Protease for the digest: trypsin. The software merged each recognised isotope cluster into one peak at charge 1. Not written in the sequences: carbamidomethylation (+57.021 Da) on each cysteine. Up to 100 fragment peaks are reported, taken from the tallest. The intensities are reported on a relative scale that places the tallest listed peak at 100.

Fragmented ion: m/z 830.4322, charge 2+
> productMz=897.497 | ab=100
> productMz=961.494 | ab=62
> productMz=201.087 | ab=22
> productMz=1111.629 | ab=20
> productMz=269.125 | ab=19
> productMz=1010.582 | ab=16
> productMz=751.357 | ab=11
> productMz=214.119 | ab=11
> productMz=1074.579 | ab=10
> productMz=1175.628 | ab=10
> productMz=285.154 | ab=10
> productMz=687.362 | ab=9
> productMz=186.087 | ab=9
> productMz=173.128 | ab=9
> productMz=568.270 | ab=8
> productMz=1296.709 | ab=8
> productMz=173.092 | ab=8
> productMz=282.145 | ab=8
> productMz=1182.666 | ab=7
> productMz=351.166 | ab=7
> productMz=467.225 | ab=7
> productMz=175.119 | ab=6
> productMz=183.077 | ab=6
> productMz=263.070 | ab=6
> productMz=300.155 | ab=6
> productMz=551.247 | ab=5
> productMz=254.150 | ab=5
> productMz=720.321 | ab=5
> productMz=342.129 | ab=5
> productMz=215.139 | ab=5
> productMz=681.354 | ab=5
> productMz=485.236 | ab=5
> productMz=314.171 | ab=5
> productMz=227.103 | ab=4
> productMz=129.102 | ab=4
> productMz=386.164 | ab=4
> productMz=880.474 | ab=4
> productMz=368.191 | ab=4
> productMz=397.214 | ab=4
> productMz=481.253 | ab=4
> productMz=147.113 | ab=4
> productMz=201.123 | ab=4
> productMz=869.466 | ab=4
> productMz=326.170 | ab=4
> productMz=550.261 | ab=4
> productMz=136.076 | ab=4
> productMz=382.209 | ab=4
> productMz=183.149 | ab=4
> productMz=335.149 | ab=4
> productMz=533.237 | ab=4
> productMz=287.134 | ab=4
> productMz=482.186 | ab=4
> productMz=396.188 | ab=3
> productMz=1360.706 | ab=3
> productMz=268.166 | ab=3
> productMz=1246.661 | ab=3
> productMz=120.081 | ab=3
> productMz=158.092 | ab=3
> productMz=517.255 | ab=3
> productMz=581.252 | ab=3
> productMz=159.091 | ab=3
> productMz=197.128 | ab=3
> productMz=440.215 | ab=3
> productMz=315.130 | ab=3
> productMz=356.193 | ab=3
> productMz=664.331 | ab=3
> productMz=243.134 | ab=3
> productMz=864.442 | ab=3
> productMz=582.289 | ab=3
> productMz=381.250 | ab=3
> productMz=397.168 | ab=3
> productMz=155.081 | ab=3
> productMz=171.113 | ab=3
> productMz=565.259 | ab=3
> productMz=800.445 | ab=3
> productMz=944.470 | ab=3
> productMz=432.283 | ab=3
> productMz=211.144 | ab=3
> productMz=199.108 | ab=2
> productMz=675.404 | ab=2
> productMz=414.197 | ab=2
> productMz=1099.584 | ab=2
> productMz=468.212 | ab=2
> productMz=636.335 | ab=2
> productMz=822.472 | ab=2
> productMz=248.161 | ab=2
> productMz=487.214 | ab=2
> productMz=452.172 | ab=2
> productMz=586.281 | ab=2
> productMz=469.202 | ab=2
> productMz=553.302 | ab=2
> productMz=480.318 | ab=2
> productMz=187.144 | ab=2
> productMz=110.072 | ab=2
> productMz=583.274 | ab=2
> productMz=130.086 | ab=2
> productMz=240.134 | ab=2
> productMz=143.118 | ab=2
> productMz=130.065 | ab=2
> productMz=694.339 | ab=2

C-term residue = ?
Arginine (R).

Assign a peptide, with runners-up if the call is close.
EAVNATLPIGLVM[Oxidation]CR
Estimated confidence: confident

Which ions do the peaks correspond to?
158.09: y1-NH3, 173.09: a2, 175.12: y1, 183.08: b2-H2O, 201.09: b2, 268.17: int(PIG), 269.13: int(NAT-H2O), 282.15: b3-H2O, 285.15: int(AVN), 287.13: int(NAT), 300.16: b3, 335.15: y2, 356.19: int(AVNA), 381.25: int(LPIG), 396.19: b4-H2O, 397.17: b4-NH3, 414.20: b4, 467.23: b5-H2O, 468.21: b5-NH3, 480.32: int(PIGLV), 481.25: y8++, 482.19: y3, 485.24: b5, 517.26: y4-CH4SO, 568.27: b6-H2O, 581.25: y4, 586.28: b6, 681.35: b7-H2O, 687.36: y6-CH4SO, 694.34: y5, 751.36: y6, 800.45: y7-CH4SO, 864.44: y7, 897.50: y8-CH4SO, 944.47: y8-NH3, 961.49: y8, 1010.58: y9-CH4SO, 1074.58: y9, 1111.63: y10-CH4SO, 1175.63: y10, 1182.67: y11-CH4SO, 1246.66: y11, 1296.71: y12-CH4SO, 1360.71: y12

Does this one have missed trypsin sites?
Zero missed sites.